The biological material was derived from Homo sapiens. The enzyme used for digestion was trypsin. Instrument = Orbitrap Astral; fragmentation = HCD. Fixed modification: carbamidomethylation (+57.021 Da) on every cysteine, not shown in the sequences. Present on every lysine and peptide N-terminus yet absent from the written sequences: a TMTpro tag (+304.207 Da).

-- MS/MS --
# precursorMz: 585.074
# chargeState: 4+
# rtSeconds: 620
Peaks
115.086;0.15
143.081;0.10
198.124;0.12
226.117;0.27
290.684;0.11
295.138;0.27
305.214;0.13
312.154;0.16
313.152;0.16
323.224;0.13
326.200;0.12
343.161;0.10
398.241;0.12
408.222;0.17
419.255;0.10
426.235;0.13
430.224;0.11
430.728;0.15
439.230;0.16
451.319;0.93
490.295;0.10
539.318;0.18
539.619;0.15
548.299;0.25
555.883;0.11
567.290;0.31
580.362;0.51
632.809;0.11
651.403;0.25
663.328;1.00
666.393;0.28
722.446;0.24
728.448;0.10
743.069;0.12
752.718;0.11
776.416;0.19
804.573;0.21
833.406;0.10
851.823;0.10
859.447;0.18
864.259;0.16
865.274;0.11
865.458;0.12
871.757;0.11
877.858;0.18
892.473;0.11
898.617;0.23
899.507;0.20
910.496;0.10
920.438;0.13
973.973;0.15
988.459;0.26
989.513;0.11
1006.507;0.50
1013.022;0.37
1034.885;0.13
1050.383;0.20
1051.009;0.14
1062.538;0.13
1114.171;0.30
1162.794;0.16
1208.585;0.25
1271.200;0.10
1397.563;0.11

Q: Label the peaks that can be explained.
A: 451.319 -> y1+, 580.362 -> y2+, 290.684 -> y2++, 651.403 -> y3+, 326.200 -> y3++, 722.446 -> y4+, 666.393 -> y10++, 419.255 -> b1+, 548.299 -> b2+, 663.328 -> b3+, 776.416 -> b4+, 1006.507 -> b6+, 859.447 -> b5-H2O+, 295.138 -> int. PQS-H2O, 313.152 -> int. PQS, 343.161 -> int. AAAE, 426.235 -> int. PQSI, 539.318 -> int. PQSIL, 305.214 -> intact tag

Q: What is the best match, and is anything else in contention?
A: NEDITEPQSILAAAEK (0.99)

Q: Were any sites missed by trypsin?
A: The peptide contains none.

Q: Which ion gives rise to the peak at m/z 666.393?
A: It is y10++ at m/z 666.393: the last 10 residues (PQSILAAAEK), charge 2+.

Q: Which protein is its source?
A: Glutathione S-transferase kappa 1 (GSTK1, Q9Y2Q3), residues 129 to 144.